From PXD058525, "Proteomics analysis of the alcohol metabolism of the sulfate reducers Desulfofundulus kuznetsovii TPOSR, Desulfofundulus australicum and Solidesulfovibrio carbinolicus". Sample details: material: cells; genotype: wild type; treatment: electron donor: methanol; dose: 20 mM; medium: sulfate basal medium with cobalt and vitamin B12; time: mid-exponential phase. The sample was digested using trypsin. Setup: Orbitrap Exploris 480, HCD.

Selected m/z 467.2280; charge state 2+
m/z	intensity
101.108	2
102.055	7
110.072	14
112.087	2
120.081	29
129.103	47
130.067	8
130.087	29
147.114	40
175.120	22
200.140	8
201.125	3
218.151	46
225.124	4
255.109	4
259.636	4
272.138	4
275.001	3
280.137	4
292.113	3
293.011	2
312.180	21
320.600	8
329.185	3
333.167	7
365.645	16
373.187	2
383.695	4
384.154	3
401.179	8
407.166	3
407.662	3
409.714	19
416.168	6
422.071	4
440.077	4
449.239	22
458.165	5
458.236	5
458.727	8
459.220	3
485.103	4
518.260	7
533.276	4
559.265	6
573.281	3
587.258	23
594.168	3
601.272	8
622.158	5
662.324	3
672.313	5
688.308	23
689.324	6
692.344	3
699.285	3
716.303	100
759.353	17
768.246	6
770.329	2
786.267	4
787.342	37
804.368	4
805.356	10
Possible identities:
* DREWEAK - 99%
Explained intensity: 60% | Bond coverage: 6 of 6 | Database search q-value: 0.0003 | Protein match: 3-octaprenyl-4-hydroxybenzoate carboxy-lyase (C3Y92_05150, A0A4P6HHQ7) | Protein positions: 460-466 | Observed mass: 932.441 Da
Marked peaks: immonium K at 101.11; immonium E at 102.06; immonium R-NH3 at 112.09; y(1)-H2O+ at 129.10; y(1)-NH3+ at 130.09; y(1)+ at 147.11; y(2)-H2O+ at 200.14; y(2)-NH3+ at 201.13; y(2)+ at 218.15; b(2)-NH3+ at 255.11; b(2)+ at 272.14; y(3)-H2O+ at 329.19; a(3)+ at 373.19; b(3)-NH3+ at 384.15; b(3)+ at 401.18; y(6)++ at 409.71; y(4)+ at 533.28; a(4)+ at 559.27; b(4)+ at 587.26; internal-REWE at 601.27; y(5)+ at 662.32; a(5)+ at 688.31; b(5)-NH3+ at 699.29; b(5)+ at 716.30; b(6)+ at 787.34